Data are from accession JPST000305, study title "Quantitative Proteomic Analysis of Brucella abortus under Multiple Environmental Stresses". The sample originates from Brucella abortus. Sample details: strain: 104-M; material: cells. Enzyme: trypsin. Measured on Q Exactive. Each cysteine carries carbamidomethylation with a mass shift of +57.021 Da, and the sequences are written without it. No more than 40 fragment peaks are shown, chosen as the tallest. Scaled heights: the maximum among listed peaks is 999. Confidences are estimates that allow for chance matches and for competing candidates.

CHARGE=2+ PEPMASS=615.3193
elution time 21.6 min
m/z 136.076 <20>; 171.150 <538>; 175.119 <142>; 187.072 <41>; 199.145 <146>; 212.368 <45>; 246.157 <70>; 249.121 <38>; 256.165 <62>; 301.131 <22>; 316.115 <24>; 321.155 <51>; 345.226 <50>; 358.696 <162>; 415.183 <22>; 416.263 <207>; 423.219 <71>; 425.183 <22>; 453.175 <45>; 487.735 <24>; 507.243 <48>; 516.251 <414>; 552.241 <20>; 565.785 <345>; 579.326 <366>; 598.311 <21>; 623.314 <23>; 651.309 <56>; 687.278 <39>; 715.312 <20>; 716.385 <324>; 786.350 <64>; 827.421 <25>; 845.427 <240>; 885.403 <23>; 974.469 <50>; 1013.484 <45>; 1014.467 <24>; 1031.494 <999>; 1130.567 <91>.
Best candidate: VVGEEHYAVAR
Chance of being right: 99%
Next best: none close
PTMs: none
Precursor error: +3.3 ppm
Explained intensity: 94%
Source protein: ATP synthase subunit beta (atpD, Q57B88)
Taxon: Brucella abortus
Order not shown by the fragments: none
Fragment ions:
* 136.076 = immonium Y
* 171.150 = a(2)
* 175.119 = y(1)
* 187.072 = internal-GE
* 199.145 = b(2)
* 246.157 = y(2)
* 256.165 = b(3)
* 301.131 = internal-HY
* 316.115 = internal-GEE
* 345.226 = y(3)
* 358.696 = y(6)^2
* 415.183 = internal-VGEE
* 416.263 = y(4)
* 423.219 = y(7)^2
* 453.175 = internal-GEEH
* 487.735 = y(8)^2
* 507.243 = y(9)-H2O^2
* 516.251 = y(9)^2
* 565.785 = y(10)^2
* 579.326 = y(5)
* 623.314 = a(6)
* 651.309 = b(6)
* 716.385 = y(6)
* 827.421 = y(7)-H2O
* 845.427 = y(7)
* 885.403 = b(8)
* 974.469 = y(8)
* 1013.484 = y(9)-H2O
* 1014.467 = y(9)-NH3
* 1031.494 = y(9)
* 1130.567 = y(10)